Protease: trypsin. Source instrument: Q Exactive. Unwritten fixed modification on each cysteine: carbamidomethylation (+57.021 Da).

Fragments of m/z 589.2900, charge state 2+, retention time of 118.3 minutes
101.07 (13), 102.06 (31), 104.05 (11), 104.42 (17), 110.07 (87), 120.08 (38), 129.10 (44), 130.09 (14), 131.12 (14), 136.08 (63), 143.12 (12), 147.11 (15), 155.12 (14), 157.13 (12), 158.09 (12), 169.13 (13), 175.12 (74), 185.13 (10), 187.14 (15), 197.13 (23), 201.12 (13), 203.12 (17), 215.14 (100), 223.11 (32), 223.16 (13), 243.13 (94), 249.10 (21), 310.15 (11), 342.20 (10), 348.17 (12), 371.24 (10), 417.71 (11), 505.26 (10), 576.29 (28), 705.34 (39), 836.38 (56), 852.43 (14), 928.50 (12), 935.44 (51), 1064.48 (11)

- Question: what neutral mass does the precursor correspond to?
  Evaluating 2 × (m/z − 1.00728) gives 1176.565 Da.

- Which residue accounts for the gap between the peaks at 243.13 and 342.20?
  The gap comes to 99.07. The residue that fits is valine (V), residue mass 99.07.

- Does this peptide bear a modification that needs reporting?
  None.

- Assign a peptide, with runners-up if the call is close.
  1. LEVMEACGIR | 99%

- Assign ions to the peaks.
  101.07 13 unassigned
102.06 31 immonium E
104.05 11 immonium M
104.42 17 unassigned
110.07 87 unassigned
120.08 38 unassigned
129.10 44 unassigned
130.09 14 unassigned
131.12 14 unassigned
136.08 63 unassigned
143.12 12 unassigned
147.11 15 unassigned
155.12 14 unassigned
157.13 12 unassigned
158.09 12 y1-NH3
169.13 13 unassigned
175.12 74 y1
185.13 10 unassigned
187.14 15 unassigned
197.13 23 unassigned
201.12 13 unassigned
203.12 17 unassigned
215.14 100 a2
223.11 32 unassigned
223.16 13 unassigned
243.13 94 b2
249.10 21 unassigned
310.15 11 unassigned
342.20 10 b3
348.17 12 unassigned
371.24 10 unassigned
417.71 11 unassigned
505.26 10 y4
576.29 28 y5
705.34 39 y6
836.38 56 y7
852.43 14 unassigned
928.50 12 unassigned
935.44 51 y8
1064.48 11 y9

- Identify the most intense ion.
  Ion: a2. m/z: 215.14. Corresponds to the first 2 residues (LE), charge 1+, minus CO.

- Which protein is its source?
  Succinate--CoA ligase [ADP-forming] subunit alpha (sucD, A0ABR4RC28), residues 268 to 277.

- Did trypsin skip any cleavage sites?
  Zero missed sites.